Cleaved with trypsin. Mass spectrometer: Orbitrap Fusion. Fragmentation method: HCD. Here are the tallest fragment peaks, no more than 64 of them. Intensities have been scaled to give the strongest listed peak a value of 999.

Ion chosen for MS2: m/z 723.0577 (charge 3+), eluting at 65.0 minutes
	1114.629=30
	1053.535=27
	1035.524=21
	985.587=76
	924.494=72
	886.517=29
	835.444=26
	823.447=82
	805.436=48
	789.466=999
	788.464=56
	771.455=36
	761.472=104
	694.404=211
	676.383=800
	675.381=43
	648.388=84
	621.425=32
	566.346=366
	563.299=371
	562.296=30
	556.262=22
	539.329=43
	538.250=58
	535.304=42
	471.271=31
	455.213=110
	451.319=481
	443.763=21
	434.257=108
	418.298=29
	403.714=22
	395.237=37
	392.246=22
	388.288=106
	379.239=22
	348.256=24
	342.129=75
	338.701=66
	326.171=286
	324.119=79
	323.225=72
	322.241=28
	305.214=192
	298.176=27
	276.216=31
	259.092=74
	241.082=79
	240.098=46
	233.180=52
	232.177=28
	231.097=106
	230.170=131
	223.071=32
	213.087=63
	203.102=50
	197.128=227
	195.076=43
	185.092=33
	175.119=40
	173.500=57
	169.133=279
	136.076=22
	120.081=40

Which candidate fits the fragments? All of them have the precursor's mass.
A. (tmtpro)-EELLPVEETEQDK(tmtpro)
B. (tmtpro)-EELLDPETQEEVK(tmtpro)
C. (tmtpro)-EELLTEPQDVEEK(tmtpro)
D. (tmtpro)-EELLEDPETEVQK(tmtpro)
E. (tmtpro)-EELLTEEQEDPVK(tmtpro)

(tmtpro)-EELLPVEETEQDK(tmtpro), candidate A. b and y ions that find a matching peak: 13 for A, 5 for B, 5 for C, 5 for D and 5 for E.

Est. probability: 99%
Annotation: {"169.13": "int PV-CO", "197.13": "int PV", "203.10": "int ET-CO", "213.09": "int ET-H2O", "231.10": "int ET", "241.08": "int EE-H2O", "259.09": "int EE", "305.21": "whole tag", "326.17": "int PVE", "338.70": "y3-H2O++", "403.71": "y4-NH3++", "434.26": "b1", "451.32": "y1", "455.21": "int PVEE", "535.30": "a2", "556.26": "int PVEET", "563.30": "b2", "566.35": "y2", "648.39": "a3", "676.38": "b3", "694.40": "y3", "761.47": "a4", "771.46": "b4-H2O", "789.47": "b4", "805.44": "y4-H2O", "823.45": "y4", "886.52": "b5", "924.49": "y5", "985.59": "b6", "1035.52": "y6-H2O", "1053.54": "y6", "1114.63": "b7"}